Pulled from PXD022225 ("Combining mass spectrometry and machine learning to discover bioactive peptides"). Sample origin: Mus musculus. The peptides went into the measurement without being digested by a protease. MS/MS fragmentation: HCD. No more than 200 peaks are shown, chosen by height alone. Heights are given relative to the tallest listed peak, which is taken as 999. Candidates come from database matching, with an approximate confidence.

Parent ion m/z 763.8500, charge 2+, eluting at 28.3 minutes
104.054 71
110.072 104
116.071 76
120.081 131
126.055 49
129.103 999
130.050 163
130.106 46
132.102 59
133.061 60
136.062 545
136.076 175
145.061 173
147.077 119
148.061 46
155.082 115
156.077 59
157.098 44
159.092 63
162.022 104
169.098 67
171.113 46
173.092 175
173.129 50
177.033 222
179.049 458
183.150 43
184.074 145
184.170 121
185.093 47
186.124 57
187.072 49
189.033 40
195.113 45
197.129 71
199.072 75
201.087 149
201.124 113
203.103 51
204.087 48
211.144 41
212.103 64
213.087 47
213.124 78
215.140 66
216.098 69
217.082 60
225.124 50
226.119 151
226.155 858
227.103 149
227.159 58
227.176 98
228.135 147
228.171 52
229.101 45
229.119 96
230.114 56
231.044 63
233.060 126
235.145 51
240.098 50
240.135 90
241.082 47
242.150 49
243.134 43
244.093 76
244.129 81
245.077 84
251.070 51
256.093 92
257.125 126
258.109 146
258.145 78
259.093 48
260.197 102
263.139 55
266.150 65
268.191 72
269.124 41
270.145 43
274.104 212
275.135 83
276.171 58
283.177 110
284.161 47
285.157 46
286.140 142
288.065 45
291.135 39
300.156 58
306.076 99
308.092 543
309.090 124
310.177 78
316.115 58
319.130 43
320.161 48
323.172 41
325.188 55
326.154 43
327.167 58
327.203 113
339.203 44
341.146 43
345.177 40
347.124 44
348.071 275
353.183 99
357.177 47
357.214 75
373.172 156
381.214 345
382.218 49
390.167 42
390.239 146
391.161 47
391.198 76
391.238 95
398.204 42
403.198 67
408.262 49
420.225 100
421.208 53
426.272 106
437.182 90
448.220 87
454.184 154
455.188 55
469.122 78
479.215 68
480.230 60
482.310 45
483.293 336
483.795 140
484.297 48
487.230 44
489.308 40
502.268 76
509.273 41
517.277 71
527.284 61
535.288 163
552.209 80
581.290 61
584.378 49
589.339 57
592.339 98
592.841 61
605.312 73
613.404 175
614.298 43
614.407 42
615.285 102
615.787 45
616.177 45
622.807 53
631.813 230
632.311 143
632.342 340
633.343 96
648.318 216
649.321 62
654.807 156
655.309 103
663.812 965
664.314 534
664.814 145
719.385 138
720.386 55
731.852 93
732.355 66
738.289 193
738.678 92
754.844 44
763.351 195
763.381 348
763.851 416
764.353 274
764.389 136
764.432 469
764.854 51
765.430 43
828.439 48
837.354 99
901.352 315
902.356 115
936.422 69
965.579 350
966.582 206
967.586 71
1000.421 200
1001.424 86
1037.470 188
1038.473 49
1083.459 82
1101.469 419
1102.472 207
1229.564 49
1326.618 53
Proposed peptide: AEPKTVYWDRDM(+15.99) [confident, 99%]
PTMs: oxidation on M12
Chemical formula: C67H99N17O22S
Intensity explained: 28%
Cleavages seen: 8 of 11
Measured neutral mass: 1525.685 Da
Order not shown by the fragments: A1-E2, R10-M12
Labelled peaks: y10++ (663.812), y10++ iso1 (664.314), y8 (1101.469), p++ (763.851), y6 (901.352), p++ iso1 (764.353), y10-CH4SO++ (631.813), y8 iso1 (1102.472), y7 (1000.421), y5 (738.289), y8-CH4SO (1037.470), a2 (173.092), imm. Y (136.076), y10-H2O++ (654.807), b2 (201.087), y10++ iso2 (664.814), y10-CH4SO++ iso1 (632.311), y6 iso1 (902.356), int(PKT) (327.203), int(PKTV) (426.272), y10-H2O++ iso1 (655.309), y9++ (615.285), y6-CH4SO (837.354), p-CH4SO++ (731.852), y3 (437.182), y7 iso1 (1001.424), y8-H2O (1083.459), y4 (552.209), imm. M (104.054), y7-CH4SO (936.422), p-CH4SO++ iso1 (732.355), imm. W (159.092), b5 (527.284), y2-CH4SO (217.082), int(PKTVY) (589.339), y10 (1326.618), p++ iso2 (764.854), y8-CH4SO iso1 (1038.473), y9 (1229.564), y9++ iso1 (615.787), p-H2O++ (754.844), a3 (270.145), b5-H2O (509.273)